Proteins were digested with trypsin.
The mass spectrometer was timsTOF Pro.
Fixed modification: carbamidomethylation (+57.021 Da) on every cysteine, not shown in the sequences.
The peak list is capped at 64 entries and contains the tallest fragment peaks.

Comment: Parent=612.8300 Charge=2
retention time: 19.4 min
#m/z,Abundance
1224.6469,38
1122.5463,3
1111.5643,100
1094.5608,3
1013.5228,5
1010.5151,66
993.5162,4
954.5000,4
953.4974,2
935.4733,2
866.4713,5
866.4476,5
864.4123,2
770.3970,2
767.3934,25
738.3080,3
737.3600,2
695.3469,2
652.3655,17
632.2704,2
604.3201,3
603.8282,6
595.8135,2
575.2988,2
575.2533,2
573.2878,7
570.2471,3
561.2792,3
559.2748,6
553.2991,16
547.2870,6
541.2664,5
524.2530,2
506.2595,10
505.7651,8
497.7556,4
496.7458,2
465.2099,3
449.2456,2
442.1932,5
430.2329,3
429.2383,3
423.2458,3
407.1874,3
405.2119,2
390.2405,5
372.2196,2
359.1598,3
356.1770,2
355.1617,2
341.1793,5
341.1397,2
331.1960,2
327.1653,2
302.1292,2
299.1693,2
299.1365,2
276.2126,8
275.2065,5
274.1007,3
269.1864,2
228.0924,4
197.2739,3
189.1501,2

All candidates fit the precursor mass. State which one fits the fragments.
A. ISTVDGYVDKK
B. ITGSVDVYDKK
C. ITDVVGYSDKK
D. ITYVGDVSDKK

B
b and y ions with a match: 5 for A, 11 for B, 6 for C and 5 for D.

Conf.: almost certain
Fragment ions: 275.2065: y_2+, 390.2405: y_3+, 553.2991: y_4+, 652.3655: y_5+, 767.3934: y_6+, 866.4713: y_7+, 953.4974: y_8+, 1010.5151: y_9+, 505.7651: y_9++, 1111.5643: y_10+, 573.2878: b_6+, 372.2196: y_3-H2O+, 935.4733: y_8-H2O+, 547.2870: y_10-H2O++, 341.1793: b_4-H2O+, 603.8282: parent-H2O++, 604.3201: parent-NH3++, 1224.6469: parent+, 506.2595: int(VYDK)